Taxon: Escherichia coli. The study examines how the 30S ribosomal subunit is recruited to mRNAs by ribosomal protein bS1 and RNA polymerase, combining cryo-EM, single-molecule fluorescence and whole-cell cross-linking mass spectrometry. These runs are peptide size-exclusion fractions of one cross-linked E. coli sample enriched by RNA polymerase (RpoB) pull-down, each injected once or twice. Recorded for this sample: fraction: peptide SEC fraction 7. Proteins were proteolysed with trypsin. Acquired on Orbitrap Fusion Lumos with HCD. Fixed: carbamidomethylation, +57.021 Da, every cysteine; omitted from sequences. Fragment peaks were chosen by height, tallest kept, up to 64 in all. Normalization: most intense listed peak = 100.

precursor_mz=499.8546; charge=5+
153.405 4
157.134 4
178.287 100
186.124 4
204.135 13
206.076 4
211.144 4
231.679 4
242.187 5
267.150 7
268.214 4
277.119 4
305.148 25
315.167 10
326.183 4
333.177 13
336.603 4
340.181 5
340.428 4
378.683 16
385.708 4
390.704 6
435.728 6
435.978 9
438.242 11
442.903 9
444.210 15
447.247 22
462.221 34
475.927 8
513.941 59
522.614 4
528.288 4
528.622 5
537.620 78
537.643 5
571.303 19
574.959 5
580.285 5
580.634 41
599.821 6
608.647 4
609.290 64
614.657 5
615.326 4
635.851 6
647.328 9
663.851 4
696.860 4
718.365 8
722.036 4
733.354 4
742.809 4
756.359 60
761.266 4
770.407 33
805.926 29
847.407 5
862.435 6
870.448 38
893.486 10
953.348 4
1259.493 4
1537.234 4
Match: GKEQHVTIPAHQVNAEFFEEGK
Certainty: 99%
Mods: none; Formula: C111H167N31O35; Monoisotopic mass: 2494.2241 Da; Explained intensity: 70%; Bonds covered: 16 of 21; Observed mass: 2494.237 Da
Peak annotations:
153.405 4 none
157.134 4 none
178.287 100 none
186.124 4 b2
204.135 13 y2
206.076 4 none
211.144 4 int IP
231.679 4 none
242.187 5 none
267.150 7 none
268.214 4 none
277.119 4 int EF
305.148 25 y5^2
315.167 10 b3
326.183 4 none
333.177 13 y3
336.603 4 none
340.181 5 b6^2
340.428 4 none
378.683 16 y6^2
385.708 4 none
390.704 6 b7^2
435.728 6 none
435.978 9 none
438.242 11 b8-H2O^2
442.903 9 b12^3
444.210 15 y4-H2O
447.247 22 b8^2
462.221 34 y4
475.927 8 b13^3
513.941 59 b14^3
522.614 4 none
528.288 4 none
528.622 5 none
537.620 78 b15^3
537.643 5 none
571.303 19 none
574.959 5 none
580.285 5 b5
580.634 41 b16^3
599.821 6 b11^2
608.647 4 none
609.290 64 y5
614.657 5 none
615.326 4 none
635.851 6 none
647.328 9 int PAHQVN
663.851 4 b12^2
696.860 4 none
718.365 8 none
722.036 4 none
733.354 4 none
742.809 4 none
756.359 60 y6
761.266 4 none
770.407 33 b14^2
805.926 29 b15^2
847.407 5 none
862.435 6 none
870.448 38 b16^2
893.486 10 b8
953.348 4 none
1259.493 4 none
1537.234 4 none